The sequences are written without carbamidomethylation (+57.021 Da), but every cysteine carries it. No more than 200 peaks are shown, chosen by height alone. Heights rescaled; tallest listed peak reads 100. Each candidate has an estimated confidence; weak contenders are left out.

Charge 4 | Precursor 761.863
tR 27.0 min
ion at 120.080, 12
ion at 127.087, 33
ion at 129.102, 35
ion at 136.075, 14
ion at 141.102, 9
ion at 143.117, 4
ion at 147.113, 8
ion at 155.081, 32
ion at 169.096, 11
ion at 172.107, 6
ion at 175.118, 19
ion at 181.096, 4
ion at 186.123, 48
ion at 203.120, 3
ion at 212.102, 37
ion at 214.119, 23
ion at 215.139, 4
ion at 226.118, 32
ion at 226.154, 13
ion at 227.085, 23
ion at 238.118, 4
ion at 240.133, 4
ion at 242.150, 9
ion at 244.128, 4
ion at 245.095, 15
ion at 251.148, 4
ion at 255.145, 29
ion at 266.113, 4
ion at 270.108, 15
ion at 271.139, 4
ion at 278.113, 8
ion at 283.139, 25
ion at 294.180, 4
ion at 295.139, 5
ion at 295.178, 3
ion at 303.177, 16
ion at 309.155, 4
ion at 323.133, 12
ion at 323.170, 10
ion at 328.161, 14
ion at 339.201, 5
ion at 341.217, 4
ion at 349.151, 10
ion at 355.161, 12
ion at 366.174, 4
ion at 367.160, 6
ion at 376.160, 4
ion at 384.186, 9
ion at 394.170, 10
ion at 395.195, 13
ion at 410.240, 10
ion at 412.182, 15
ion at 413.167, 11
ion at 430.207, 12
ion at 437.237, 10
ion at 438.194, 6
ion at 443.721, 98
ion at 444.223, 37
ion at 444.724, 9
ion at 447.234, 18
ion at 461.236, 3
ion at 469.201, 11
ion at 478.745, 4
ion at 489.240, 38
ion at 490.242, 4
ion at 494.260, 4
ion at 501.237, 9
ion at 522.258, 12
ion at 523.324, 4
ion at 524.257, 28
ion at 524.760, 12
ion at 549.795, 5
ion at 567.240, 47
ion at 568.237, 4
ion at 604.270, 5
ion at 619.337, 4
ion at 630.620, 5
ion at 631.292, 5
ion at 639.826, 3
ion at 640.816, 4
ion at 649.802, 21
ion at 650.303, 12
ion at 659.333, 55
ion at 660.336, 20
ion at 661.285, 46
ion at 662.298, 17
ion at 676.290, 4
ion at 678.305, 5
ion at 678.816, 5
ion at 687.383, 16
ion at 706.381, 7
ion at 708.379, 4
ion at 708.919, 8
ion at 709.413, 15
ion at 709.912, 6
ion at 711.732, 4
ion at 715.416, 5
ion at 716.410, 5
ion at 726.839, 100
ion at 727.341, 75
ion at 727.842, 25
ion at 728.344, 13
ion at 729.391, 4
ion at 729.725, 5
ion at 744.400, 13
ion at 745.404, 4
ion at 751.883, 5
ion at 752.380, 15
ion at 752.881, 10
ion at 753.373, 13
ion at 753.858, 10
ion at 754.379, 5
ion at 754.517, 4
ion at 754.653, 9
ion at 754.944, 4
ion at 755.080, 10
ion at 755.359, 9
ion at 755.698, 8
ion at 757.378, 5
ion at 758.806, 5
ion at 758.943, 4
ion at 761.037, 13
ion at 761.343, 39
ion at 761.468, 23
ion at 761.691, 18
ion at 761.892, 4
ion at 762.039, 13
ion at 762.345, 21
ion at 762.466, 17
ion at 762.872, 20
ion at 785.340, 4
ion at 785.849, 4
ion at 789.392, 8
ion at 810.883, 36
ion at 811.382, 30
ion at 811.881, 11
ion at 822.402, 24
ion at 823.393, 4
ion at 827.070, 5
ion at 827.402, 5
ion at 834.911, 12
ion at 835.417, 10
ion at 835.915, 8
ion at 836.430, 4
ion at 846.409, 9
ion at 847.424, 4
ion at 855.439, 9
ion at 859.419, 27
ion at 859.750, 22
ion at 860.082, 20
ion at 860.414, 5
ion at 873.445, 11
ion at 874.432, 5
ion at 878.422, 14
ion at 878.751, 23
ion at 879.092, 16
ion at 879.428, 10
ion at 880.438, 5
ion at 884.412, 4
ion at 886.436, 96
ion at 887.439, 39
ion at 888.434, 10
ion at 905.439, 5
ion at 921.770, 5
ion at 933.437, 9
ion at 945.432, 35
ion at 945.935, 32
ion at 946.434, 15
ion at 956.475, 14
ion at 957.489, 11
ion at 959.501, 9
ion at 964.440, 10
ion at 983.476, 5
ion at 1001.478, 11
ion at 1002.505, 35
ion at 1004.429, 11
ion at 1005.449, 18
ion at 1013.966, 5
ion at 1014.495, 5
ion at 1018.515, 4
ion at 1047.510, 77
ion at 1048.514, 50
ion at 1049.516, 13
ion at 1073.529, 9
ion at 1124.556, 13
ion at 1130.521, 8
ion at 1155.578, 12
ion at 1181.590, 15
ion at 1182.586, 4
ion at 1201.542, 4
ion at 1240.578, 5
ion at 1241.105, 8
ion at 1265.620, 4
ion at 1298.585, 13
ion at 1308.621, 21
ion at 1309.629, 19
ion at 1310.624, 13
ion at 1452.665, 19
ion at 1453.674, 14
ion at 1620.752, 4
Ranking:
1. GPGAEGPPLELHPGDPAPGPAEDPKGDGEAGR | near certain, 99%
Modified residues: none; Elemental formula: C130H198N38O47; Theoretical neutral mass: 3043.4272 Da; Matched intensity: 54%; Backbone bonds with an ion: 22 of 31; From protein: Protein capicua homolog (CIC, Q96RK0)
Interpreted peaks: 127.087 (a2); 141.102 (internal-PA-CO); 155.081 (b2); 169.096 (internal-PA); 175.118 (y1); 186.123 (internal-KG); 212.102 (b3); 226.118 (internal-PGA); 226.154 (internal-PK); 251.148 (internal-LH); 255.145 (a4); 270.108 (internal-PGD); 283.139 (b4); 303.177 (y3); 323.170 (internal-PAPG); 355.161 (internal-PGAE); 367.160 (internal-PGDP); 384.186 (a5); 394.170 (b5-H2O); 395.195 (y8²⁺); 412.182 (b5); 413.167 (internal-PAED); 437.237 (internal-PPLE); 438.194 (internal-PGDPA); 443.721 (y9²⁺); 444.223 (y9²⁺+i); 444.724 (y9²⁺+2i); 469.201 (b6); 489.240 (y5); 490.242 (y5+i); 501.237 (y10²⁺); 567.240 (internal-PGPAED); 604.270 (y6); 630.620 (y20³⁺); 649.802 (y13²⁺); 650.303 (y13²⁺+i); 661.285 (y7); 678.305 (y14²⁺); 687.383 (internal-PPLELH); 726.839 (y15²⁺); 727.341 (y15²⁺+i); 727.842 (y15²⁺+2i); 728.344 (y15²⁺+3i); 810.883 (y17²⁺); 811.382 (y17²⁺+i); 811.881 (y17²⁺+2i); 827.070 (y25³⁺); 827.402 (y25³⁺+i); 859.419 (y26³⁺); 859.750 (y26³⁺+i); 860.082 (y26³⁺+2i); 860.414 (y26³⁺+3i); 878.422 (y27³⁺); 878.751 (y27³⁺+i); 879.092 (y27³⁺+2i); 879.428 (y27³⁺+3i); 886.436 (y9); 887.439 (y9+i); 905.439 (b10); 945.432 (y20²⁺); 945.935 (y20²⁺+i); 946.434 (y20²⁺+2i); 1005.449 (y21-NH3²⁺); 1013.966 (y21²⁺); 1018.515 (b11); 1155.578 (b12); 1201.542 (y12); 1298.585 (y13); 1308.621 (y27-NH3²⁺); 1452.665 (y15); 1453.674 (y15+i); 1620.752 (y17)

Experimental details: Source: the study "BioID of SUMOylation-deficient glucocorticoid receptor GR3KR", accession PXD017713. The sample originates from Homo sapiens. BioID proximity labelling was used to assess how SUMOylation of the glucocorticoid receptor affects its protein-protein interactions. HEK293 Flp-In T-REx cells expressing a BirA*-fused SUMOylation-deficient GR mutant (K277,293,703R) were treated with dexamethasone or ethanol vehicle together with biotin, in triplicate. Recorded for this sample: strain: Flp-In 293 T-REx; material: cells; genotype: BirA*-GR3KR SUMOylation-deficient glucocorticoid receptor (K277,293,703R), tetracycline-inducible; treatment: dexamethasone; time: 6 h; extract: Strep-Tactin biotin pull-down. Digestion enzyme: trypsin. Acquisition: HCD on LTQ Orbitrap Elite.